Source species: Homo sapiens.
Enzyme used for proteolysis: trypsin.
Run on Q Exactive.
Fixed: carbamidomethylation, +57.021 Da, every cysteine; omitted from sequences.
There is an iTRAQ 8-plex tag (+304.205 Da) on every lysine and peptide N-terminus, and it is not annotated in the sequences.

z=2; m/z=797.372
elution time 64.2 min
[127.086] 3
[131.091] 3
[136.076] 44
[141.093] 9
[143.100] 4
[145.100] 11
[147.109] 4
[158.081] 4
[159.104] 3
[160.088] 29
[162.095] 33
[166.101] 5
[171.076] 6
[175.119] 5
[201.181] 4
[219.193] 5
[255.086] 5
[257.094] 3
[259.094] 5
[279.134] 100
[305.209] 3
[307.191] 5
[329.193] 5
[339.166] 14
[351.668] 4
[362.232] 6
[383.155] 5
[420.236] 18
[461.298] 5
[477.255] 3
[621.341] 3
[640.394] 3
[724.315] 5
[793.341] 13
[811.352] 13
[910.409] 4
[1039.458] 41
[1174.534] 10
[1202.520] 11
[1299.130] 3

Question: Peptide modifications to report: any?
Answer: Negative.

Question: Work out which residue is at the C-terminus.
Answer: Y = tyrosine.

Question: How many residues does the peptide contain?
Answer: Peptide length = 11 residues.

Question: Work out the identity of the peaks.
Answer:
| m/z | ion |
|---|---|
| 279.134 | y2 |
| 420.236 | b1 |
| 477.255 | b2 |
| 724.315 | b4 |
| 811.352 | b5 |
| 910.409 | b6 |
| 1039.458 | b7 |
| 1202.520 | b8 |
| 793.341 | b5-H2O |
| 136.076 | Y immonium |
| 305.209 | whole tag |

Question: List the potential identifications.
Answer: DGSCSVEYIPY
P(correct): 99%

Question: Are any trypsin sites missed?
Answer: No.

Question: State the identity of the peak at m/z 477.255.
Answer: At m/z 477.255 the ion is b2, which denotes the first 2 residues (DG), charge 1+.

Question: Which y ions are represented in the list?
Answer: y2.

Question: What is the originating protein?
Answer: Filamin-A (FLNA, P21333), residues 1407 to 1417.